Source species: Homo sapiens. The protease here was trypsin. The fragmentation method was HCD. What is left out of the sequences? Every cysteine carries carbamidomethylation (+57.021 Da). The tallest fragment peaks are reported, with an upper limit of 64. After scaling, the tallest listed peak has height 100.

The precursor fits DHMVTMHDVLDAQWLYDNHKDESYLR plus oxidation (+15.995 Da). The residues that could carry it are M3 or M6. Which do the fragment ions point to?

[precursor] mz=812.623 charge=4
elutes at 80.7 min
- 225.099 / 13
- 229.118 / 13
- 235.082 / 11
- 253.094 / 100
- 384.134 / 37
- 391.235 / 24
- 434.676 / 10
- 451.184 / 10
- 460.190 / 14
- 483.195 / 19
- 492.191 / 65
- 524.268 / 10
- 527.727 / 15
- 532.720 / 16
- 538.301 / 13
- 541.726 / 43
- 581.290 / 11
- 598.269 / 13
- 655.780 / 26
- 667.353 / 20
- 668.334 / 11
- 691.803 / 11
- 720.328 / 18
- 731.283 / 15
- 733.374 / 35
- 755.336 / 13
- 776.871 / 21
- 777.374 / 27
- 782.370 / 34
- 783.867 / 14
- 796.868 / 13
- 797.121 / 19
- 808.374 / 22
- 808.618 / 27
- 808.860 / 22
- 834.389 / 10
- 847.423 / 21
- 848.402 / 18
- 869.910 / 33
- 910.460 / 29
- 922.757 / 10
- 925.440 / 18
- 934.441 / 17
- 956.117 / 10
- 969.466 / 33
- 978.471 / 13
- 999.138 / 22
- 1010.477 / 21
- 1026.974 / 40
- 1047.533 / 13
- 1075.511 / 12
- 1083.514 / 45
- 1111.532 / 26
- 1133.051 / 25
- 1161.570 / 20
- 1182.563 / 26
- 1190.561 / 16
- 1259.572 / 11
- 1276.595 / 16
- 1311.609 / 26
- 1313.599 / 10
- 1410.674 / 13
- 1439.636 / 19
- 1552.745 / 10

The site turns out to be M6: DHMVTM[Oxidation]HDVLDAQWLYDNHKDESYLR. For b3 at 384.134 and b4 at 483.195, M6 gives a match and placement on M3 gives none.

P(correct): 98%
Ions assigned: 225.099 (a2), 229.118 (internal-LD), 235.082 (b2-H2O), 253.094 (b2), 384.134 (b3), 434.676 (b7++), 483.195 (b4), 492.191 (b8++), 524.268 (y8++), 532.720 (b9-H2O++), 538.301 (y4), 541.726 (b9++), 581.290 (y9++), 598.269 (b10++), 655.780 (b11++), 667.353 (y5), 720.328 (y11++), 731.283 (b6), 755.336 (b13++), 776.871 (y12++), 777.374 (y12++ M+1), 782.370 (y6), 783.867 (y25++++), 808.374 (parent-NH3++++), 808.618 (parent-NH3++++ M+1), 869.910 (y13++), 910.460 (y7), 925.440 (y14-NH3++), 969.466 (y15++), 999.138 (y24+++), 1026.974 (y16++), 1047.533 (y8), 1083.514 (y17++), 1133.051 (y18++), 1161.570 (y9), 1190.561 (y19++), 1259.572 (y10-NH3), 1276.595 (y10), 1439.636 (y11), 1552.745 (y12)